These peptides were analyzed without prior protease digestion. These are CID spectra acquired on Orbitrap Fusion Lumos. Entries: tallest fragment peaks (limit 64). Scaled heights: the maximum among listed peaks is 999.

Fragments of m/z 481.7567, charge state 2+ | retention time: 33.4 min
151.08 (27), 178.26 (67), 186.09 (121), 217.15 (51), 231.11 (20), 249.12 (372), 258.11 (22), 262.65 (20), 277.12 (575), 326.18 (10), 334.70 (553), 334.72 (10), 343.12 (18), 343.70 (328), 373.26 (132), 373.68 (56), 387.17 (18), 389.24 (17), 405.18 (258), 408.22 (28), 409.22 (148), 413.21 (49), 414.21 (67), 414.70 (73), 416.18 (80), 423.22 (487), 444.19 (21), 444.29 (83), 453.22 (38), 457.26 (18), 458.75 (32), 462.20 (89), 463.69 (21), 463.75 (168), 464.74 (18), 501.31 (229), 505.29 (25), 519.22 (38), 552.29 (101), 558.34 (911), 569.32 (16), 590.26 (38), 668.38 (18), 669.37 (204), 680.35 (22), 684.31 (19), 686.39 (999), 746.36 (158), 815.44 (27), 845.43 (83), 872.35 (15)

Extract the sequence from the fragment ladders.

The precursor's neutral mass is 961.499 Da, given m/z 481.7567 and charge 2+.

y ladder from the C-terminus, baseline water + proton = 19.018:
y2 217.15: +198.13 = tentatively V + V
y3 373.26: +156.11 = R
y4 444.29: +71.03 = A
y5 501.31: +57.02 = G
y6 558.34: +57.03 = G
y7 686.39: +128.05 = Q
y8 815.44: +129.05 = E
Last y ion to whole peptide (MH+): 147.07 = F

b ladder (N-terminus first), start = proton (1.007):
b2 277.12: +276.11 = a mass that would fit E + F
b3 405.18: +128.06 = Q
b4 462.20: +57.02 = G
b5 519.22: +57.02 = G
b6 590.26: +71.04 = A
b7 746.36: +156.10 = R
b8 845.43: +99.07 = V
From the last b ion to the whole peptide (MH+ - H2O): 99.07 = V

Answer: the peptide is FEQGGARVV, with calculated mass 961.498 Da.

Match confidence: confident, 99%
Annotated peaks: 217.15: y(2) | 373.26: y(3) | 444.29: y(4) | 501.31: y(5) | 558.34: y(6) | 686.39: y(7) | 343.70: y(7)++ | 815.44: y(8) | 408.22: y(8)++ | 277.12: b(2) | 405.18: b(3) | 462.20: b(4) | 519.22: b(5) | 590.26: b(6) | 746.36: b(7) | 373.68: b(7)++ | 845.43: b(8) | 423.22: b(8)++ | 669.37: y(7)-NH3 | 387.17: b(3)-H2O | 444.19: b(4)-H2O | 414.21: b(8)-H2O++ | 414.70: b(8)-NH3++ | 249.12: a(2) | 258.11: EQ internal